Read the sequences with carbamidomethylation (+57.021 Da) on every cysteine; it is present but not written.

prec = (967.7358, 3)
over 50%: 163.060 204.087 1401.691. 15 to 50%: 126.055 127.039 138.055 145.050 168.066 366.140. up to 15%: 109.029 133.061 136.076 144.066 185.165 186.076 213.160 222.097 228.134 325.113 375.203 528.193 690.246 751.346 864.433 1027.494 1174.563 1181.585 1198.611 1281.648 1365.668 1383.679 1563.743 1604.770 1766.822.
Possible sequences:
1. INFYLN(+1702.58)GTEK [good, 90%]
Elemental formula: C119H189N15O67
Theoretical neutral mass: 2900.1843 Da
Precursor mass error: +0.4 ppm
Cleavages seen: 2 of 9
Observed mass: 2900.186 Da
Marked peaks:
228.134 → b2
375.203 → b3
138.055 → oxonium HexNAc fragment
144.066 → oxonium HexNAc fragment
168.066 → oxonium HexNAc-2H2O
186.076 → oxonium HexNAc-H2O
204.087 → oxonium HexNAc
366.140 → oxonium HexHexNAc
528.193 → oxonium Hex2HexNAc
1198.611 → Y0
1401.691 → Y1
1604.770 → Y2
1766.822 → Y3
136.076 → imm. Y

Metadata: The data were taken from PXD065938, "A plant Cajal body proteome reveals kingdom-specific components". Biological source: Nicotiana benthamiana. Experimental condition: material: leaf; extract: streptavidin-enriched biotinylated proteins; treatment: biotin labelling; method: Q Exactive HF, top7; pooled peak list. The protease used was trypsin. The peak lists were processed by MaxQuant, which moves fragments of known charge to their 1+ m/z.